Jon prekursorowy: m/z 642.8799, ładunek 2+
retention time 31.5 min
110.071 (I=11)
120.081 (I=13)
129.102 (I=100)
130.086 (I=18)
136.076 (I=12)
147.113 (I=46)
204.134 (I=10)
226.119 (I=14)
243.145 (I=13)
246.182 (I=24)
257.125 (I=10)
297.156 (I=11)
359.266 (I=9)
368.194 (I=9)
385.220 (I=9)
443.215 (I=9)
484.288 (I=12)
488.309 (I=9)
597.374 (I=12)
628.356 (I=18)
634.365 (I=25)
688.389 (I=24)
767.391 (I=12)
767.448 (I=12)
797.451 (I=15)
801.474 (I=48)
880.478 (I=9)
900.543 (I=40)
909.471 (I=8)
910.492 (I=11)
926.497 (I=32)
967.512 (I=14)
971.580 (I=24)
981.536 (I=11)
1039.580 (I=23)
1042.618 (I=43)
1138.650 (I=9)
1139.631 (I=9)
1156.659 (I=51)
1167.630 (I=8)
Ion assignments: y(1) 147.113, y(2) 246.182, y(3) 359.266, y(4) 488.309, y(6) 688.389, y(7) 801.474, y(8) 900.543, y(9) 971.580, y(10) 1042.618, y(11) 1156.659, b(2) 243.145, b(4) 385.220, b(5) 484.288, b(6) 597.374, b(8) 797.451, b(9) 926.497, b(10) 1039.580, b(11) 1138.650, y(1)-H2O 129.102, y(1)-NH3 130.086, y(11)-NH3 1139.631, b(2)-NH3 226.119, b(3)-NH3 297.156, b(4)-NH3 368.194, b(9)-NH3 909.471, p-NH3(2+) 634.365, int NAA 257.125, int LAEE 443.215
Possible sequences:
  KNAAVLAEELVK	99%
Modified residues: none | Formula: C57H101N15O18 | Monoisotopic mass: 1283.7449 Da | Mass error: +0.3 ppm | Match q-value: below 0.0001 | Source protein: Serine hydroxymethyltransferase (glyA, A0A2G8I1R4) | Location: 299-310 | Protein's organism: Prevotella intermedia | Precursor neutral mass: 1283.745 Da | Stretches of unproven order: A7-E8

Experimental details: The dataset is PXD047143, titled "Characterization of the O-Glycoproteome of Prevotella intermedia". Sample source (organism): Prevotella intermedia ATCC 25611 = DSM 20706. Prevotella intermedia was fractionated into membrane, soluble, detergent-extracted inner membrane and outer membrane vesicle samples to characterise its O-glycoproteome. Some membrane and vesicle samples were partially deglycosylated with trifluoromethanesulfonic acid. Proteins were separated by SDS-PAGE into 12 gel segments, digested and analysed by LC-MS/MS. Sample conditions: strain: ATCC 25611. Digestion of the proteins employed trypsin. What were the spectra measured on? Orbitrap Fusion Lumos.